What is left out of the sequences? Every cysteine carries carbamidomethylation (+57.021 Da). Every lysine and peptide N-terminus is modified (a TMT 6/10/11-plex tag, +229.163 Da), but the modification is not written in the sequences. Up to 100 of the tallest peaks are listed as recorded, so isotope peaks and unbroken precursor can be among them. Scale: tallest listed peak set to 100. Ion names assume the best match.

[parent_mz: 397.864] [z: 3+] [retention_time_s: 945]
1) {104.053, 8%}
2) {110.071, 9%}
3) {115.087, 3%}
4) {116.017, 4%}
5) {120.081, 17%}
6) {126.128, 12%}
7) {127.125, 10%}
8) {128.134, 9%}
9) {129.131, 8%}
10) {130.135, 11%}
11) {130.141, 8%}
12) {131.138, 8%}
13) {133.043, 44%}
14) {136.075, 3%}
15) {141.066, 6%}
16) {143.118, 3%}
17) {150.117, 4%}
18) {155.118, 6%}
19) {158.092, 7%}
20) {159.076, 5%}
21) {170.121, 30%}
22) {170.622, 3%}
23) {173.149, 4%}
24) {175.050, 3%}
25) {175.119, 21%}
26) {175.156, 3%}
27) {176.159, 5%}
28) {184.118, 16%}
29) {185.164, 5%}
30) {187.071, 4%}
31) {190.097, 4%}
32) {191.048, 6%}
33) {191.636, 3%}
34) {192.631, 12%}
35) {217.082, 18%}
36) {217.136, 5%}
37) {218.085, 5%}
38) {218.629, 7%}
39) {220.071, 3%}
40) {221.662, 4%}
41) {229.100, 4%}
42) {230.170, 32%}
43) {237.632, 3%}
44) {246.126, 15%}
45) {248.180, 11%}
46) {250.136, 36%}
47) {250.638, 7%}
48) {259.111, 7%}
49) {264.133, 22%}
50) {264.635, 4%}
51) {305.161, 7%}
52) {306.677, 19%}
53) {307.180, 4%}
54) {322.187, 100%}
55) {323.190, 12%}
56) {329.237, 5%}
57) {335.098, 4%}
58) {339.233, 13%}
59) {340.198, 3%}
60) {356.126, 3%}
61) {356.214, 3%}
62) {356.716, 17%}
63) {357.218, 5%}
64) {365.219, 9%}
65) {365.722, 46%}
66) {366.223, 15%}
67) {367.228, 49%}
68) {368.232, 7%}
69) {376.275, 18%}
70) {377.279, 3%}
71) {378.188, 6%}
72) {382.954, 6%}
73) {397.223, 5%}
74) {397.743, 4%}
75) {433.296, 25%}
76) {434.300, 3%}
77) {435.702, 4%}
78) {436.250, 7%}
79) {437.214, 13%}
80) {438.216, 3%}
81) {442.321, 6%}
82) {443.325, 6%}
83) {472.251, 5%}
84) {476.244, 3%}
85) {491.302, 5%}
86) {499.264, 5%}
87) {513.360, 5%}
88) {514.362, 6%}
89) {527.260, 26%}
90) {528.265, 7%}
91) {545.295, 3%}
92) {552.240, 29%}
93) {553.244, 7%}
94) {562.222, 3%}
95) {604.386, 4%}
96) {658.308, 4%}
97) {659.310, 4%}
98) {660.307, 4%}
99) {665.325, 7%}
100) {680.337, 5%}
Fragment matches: 175.119 y1 | 322.187 y2 | 437.214 y3 | 552.240 y4 | 665.325 y5 | 367.228 b1 | 184.118 b1++ | 527.260 b2 | 264.133 b2++ | 378.188 b4++ | 435.702 b5++ | 158.092 y1-NH3 | 305.161 y2-NH3 | 339.233 a1 | 499.264 a2 | 110.071 H immonium | 120.081 F immonium | 133.043 C(cam) immonium | 230.170 whole tag | 126.128 reporter ion | 127.125 reporter ion | 128.134 reporter ion | 129.131 reporter ion | 130.135 reporter ion | 130.141 reporter ion | 131.138 reporter ion | 264.635 b2++ 13C | 323.190 y2 13C | 368.232 b1 13C | 438.216 y3 13C | 528.265 b2 13C | 553.244 y4 13C
Candidate: HCIDDFR, probability 0.99
PTMs: only the fixed ones; Calculated mass: 1190.5705 Da; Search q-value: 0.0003; From protein: Dissimilatory-type sulfite reductase subunit beta (dsrB, A0A6P1ZKV4); Position in protein: 360-366; Organism: Oceanidesulfovibrio marinus; Neutral mass: 1190.570 Da; Residues whose order the peaks leave open: none

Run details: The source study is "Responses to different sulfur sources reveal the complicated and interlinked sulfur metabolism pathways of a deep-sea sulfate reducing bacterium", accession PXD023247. The sample originates from Oceanidesulfovibrio marinus. Sample details: run type: fraction series; strain: CS1; material: cells. The digest was prepared with trypsin. The measurements used Q Exactive Plus as the mass spectrometer and HCD for fragmentation.